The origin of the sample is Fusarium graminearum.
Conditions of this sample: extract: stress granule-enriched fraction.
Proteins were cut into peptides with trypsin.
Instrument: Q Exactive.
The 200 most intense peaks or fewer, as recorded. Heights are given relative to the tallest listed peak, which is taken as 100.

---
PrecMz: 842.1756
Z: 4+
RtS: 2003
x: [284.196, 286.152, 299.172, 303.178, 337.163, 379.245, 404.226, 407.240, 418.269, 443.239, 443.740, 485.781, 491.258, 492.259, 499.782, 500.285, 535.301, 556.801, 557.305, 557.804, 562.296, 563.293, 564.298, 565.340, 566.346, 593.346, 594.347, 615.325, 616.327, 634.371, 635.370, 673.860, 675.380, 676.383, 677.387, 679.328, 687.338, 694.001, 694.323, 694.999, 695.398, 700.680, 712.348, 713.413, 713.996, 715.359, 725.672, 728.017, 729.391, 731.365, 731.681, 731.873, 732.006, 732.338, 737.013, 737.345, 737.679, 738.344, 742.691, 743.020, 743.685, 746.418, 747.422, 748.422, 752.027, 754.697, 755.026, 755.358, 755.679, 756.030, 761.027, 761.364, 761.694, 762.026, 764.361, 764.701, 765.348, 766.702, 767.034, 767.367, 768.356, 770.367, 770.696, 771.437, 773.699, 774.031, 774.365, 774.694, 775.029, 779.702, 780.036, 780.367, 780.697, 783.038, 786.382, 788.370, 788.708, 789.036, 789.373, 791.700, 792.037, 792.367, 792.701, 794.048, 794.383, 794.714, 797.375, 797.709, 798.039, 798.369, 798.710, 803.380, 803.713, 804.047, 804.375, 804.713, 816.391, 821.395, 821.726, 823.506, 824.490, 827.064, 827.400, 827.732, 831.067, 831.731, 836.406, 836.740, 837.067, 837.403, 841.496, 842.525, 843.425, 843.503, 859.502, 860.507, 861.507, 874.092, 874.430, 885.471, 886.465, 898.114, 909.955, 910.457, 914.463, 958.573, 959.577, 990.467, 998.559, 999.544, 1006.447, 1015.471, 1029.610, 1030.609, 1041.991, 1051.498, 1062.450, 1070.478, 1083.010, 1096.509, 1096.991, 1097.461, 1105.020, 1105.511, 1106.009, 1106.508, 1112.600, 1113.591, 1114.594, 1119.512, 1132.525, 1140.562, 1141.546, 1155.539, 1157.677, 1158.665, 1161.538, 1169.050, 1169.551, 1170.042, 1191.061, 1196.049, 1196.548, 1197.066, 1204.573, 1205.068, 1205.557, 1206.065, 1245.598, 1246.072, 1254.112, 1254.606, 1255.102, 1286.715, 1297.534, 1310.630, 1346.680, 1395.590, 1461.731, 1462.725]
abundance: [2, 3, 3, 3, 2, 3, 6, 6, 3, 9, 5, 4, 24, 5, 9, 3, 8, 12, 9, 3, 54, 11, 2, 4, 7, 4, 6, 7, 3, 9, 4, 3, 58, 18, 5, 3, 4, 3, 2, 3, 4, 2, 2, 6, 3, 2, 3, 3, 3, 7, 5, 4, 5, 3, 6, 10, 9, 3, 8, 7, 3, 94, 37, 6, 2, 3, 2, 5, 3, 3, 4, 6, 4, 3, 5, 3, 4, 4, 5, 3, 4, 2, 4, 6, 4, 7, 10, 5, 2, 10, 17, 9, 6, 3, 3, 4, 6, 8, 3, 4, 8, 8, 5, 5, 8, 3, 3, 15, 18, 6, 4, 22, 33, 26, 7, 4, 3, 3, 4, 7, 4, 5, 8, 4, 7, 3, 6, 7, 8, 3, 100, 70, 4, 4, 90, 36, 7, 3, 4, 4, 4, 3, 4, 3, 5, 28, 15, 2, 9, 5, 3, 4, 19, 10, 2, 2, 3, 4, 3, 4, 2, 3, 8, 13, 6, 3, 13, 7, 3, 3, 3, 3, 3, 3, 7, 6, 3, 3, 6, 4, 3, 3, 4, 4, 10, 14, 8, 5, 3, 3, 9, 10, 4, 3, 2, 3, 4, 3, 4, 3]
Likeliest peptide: VVAHQVHNINPHDKDNC[Carbamidomethyl]TEQAVIAIASTQR
Confidence: 0.99
Molecular formula: C141H229N47O47S; Monoisotopic mass: 3364.6695 Da; Error: +1.1 ppm; Bonds covered: 21 of 29; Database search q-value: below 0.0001; Taxon: Gibberella zeae; Stretches of unproven order: V1-H4, P11-H12, K14-N16, C17-T18, Q29-R30
Marked peaks:
m/z 303.178: y2+
m/z 404.226: y3+
m/z 491.258: y4+
m/z 562.296: y5+
m/z 675.380: y6+
m/z 746.418: y7+
m/z 859.502: y8+
m/z 958.573: y9+
m/z 1029.610: y10+
m/z 1157.677: y11+
m/z 1286.715: y12+
m/z 407.240: b4+
m/z 535.301: b5+
m/z 634.371: b6+
m/z 771.437: b7+
m/z 885.471: b8+
m/z 443.239: b8++
m/z 998.559: b9+
m/z 499.782: b9++
m/z 1112.600: b10+
m/z 556.801: b10++
m/z 673.860: b12++
m/z 1461.731: b13+
m/z 909.955: b16++
m/z 694.001: b18+++
m/z 1105.020: b19++
m/z 737.013: b19+++
m/z 1169.050: b20++
m/z 779.702: b20+++
m/z 1204.573: b21++
m/z 803.380: b21+++
m/z 1254.112: b22++
m/z 836.406: b22+++
m/z 1310.630: b23++
m/z 874.092: b23+++
m/z 286.152: y2-NH3+
m/z 729.391: y7-NH3+
m/z 1096.509: b19-NH3++
m/z 1196.049: b21-NH3++
m/z 1245.598: b22-NH3++
m/z 379.245: a4+
m/z 284.196: internal AVI
m/z 299.172: internal QAV
m/z 337.163: internal AHQ
m/z 443.740: b8++ isotope
m/z 492.259: y4+ isotope
m/z 500.285: b9++ isotope
m/z 557.305: b10++ isotope
m/z 557.804: b10++ 2nd isotope
m/z 635.370: b6+ isotope
m/z 676.383: y6+ isotope
m/z 677.387: y6+ 2nd isotope
m/z 737.345: b19+++ isotope
m/z 737.679: b19+++ 2nd isotope
m/z 747.422: y7+ isotope
m/z 748.422: y7+ 2nd isotope
m/z 780.036: b20+++ isotope
m/z 780.367: b20+++ 2nd isotope
m/z 780.697: b20+++ 3rd isotope
m/z 803.713: b21+++ isotope
m/z 804.047: b21+++ 2nd isotope
m/z 804.375: b21+++ 3rd isotope
m/z 836.740: b22+++ isotope
m/z 837.067: b22+++ 2nd isotope
m/z 837.403: b22+++ 3rd isotope
m/z 860.507: y8+ isotope
m/z 861.507: y8+ 2nd isotope
m/z 874.430: b23+++ isotope
m/z 910.457: b16++ isotope
m/z 959.577: y9+ isotope
m/z 1030.609: y10+ isotope
m/z 1169.551: b20++ isotope
m/z 1196.548: b21-NH3++ isotope
m/z 1205.068: b21++ isotope
m/z 1254.606: b22++ isotope
m/z 1255.102: b22++ 2nd isotope
m/z 1462.725: b13+ isotope